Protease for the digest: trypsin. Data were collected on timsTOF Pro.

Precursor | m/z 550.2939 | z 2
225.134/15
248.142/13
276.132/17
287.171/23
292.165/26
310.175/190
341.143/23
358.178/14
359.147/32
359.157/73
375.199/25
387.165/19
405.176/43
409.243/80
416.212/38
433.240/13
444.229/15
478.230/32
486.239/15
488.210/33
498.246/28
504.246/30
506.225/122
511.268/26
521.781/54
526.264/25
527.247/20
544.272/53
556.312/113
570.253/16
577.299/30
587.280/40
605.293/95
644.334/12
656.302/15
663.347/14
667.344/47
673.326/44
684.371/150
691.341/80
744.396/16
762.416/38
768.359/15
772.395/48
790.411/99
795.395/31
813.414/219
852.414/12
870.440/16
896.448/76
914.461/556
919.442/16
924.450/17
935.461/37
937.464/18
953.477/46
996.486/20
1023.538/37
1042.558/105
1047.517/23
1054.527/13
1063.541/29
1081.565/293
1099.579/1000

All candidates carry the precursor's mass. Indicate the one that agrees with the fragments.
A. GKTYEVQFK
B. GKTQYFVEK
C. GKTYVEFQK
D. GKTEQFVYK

The answer is D. Matched fragment ions of the b and y series: 6 for A, 6 for B, 6 for C and 14 for D.

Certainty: 99%
Annotation:
310.175,y(2)
409.243,y(3)
556.312,y(4)
684.371,y(5)
813.414,y(6)
914.461,y(7)
1042.558,y(8)
521.781,y(8)++
287.171,b(3)
416.212,b(4)
544.272,b(5)
691.341,b(6)
790.411,b(7)
953.477,b(8)
292.165,y(2)-H2O
667.344,y(5)-NH3
896.448,y(7)-H2O
526.264,b(5)-H2O
527.247,b(5)-NH3
673.326,b(6)-H2O
772.395,b(7)-H2O
935.461,b(8)-H2O
663.347,a(6)
762.416,a(7)
1099.579,p
276.132,int QF
341.143,int TEQ-H2O
359.157,int TEQ
375.199,int QFV
387.165,int EQF-H2O
405.176,int EQF
504.246,int EQFV
506.225,int TEQF